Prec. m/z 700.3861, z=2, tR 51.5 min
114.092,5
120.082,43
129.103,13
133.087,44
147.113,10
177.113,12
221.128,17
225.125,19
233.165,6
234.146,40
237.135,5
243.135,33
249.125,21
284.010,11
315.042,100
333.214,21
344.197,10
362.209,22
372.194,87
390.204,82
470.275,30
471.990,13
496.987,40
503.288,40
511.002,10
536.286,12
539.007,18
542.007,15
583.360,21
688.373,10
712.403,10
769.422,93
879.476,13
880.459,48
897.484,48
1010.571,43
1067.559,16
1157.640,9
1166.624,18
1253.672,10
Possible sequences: {"[+42.0106]-VTFLQGELHVSK": "99%"}
Mods: acetylation on the N-terminus
Monoisotopic mass: 1398.7507 Da
Error: +4.9 ppm
Matched intensity: 73%
Cleavages seen: 10 of 11
Protein: STE20-related kinase adapter protein alpha (STRADA, Q7RTN6)
Residues: 112-123
Precursor neutral mass: 1398.758 Da
Fragment matches: [(114.09, "a1+"), (120.08, "Imm-F"), (129.10, "y1-H2O+"), (147.11, "y1+"), (221.13, "TF-CO internal"), (225.13, "b2-H2O+"), (234.15, "y2+"), (237.14, "HV internal"), (243.14, "b2+"), (249.13, "TF internal"), (333.21, "y3+"), (362.21, "a3+"), (372.19, "b3-H2O+"), (390.20, "b3+"), (470.28, "y4+"), (503.29, "b4+"), (583.36, "y5+"), (688.37, "b6+"), (712.40, "y6+"), (769.42, "y7+"), (879.48, "y8-H2O+"), (880.46, "y8-NH3+"), (897.48, "y8+"), (1010.57, "y9+"), (1067.56, "b9+"), (1157.64, "y10+"), (1166.62, "b10+")]

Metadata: The sample was prepared from Homo sapiens. Fragmentation used: HCD.